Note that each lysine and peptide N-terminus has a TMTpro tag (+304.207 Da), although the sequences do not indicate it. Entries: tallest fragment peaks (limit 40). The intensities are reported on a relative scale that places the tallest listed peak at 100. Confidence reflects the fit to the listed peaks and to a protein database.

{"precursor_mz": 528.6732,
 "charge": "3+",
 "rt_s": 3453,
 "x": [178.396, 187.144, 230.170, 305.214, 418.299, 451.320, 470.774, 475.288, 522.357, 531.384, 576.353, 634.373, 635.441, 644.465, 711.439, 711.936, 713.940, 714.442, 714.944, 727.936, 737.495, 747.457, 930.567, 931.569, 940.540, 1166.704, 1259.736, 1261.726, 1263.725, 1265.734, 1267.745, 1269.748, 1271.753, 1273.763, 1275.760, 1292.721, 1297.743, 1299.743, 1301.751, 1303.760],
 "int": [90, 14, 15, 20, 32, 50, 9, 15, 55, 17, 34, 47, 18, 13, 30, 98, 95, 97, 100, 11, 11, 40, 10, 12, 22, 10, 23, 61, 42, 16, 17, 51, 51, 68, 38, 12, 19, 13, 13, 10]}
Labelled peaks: 451.320: y1 | 418.299: b1 | 940.540: y6 | 305.214: tag ion | 531.384: b2 | 644.465: b3 | 1166.704: y8 | 470.774: y6(2+)
Match: LILASMLSK
Est. probability: 85%
Chemical formula: C60[13C]14H132N12[15N]4O18S
Calculated mass: 1582.9977 Da
Error: +0.0 ppm
Share of listed intensity explained: 12%
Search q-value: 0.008
Protein: Mitochondrial nicotinamide adenine dinucleotide transporter 2 (YEA6, P39953)
Residues: 246-254
Protein's organism: Saccharomyces cerevisiae
Precursor neutral mass: 1582.998 Da
Residues the ladder does not order: A4-S8

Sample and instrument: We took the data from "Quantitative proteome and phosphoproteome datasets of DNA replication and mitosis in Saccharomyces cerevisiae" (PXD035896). Taxon: Saccharomyces cerevisiae. The sample: strain: W303; material: cells; genotype: wild type; medium: YEPD (yeast extract, peptone, glucose); method: TMT isobaric labelling. Proteolysis was carried out with trypsin. Fragmentation | HCD.